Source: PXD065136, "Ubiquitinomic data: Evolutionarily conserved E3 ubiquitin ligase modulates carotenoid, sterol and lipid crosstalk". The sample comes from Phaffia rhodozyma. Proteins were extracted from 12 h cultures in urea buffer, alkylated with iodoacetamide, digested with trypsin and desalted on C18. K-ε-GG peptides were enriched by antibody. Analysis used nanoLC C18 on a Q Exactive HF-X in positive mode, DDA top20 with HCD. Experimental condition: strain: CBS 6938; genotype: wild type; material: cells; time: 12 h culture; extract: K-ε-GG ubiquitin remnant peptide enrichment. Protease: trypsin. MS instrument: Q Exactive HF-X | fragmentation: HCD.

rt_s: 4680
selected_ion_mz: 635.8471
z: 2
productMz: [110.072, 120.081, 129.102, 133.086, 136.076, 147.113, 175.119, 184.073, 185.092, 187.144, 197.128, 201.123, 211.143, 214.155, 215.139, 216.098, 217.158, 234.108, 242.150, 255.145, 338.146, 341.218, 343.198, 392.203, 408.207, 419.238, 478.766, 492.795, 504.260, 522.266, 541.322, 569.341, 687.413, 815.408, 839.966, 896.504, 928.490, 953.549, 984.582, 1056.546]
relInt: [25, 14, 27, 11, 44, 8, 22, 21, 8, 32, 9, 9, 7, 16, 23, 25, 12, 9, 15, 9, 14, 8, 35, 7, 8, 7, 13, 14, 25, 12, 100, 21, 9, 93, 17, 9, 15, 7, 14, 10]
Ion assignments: [(175.119, "y1 +R"), (504.260, "y4 +MPT"), (815.408, "y7 +PVD"), (408.207, "y7(2+)"), (928.490, "y8 +I"), (1056.546, "y9 +Q"), (215.139, "b2 +TL"), (343.198, "b3 +Q"), (197.128, "b2-H2O"), (187.144, "a2")]
Interpretation: TLQIPVDMPTR
Conf.: near certain, 99%
PTMs: none; Formula: C55H95N15O17S; Calculated monoisotopic mass: 1269.6751 Da; Mass error: +3.6 ppm; Explained intensity: 35%; Bond coverage: 5 of 10; Protein's organism: Phaffia rhodozyma; Precursor neutral mass: 1269.680 Da; Order taken from the database: T1-L2, P5-D7, M8-T10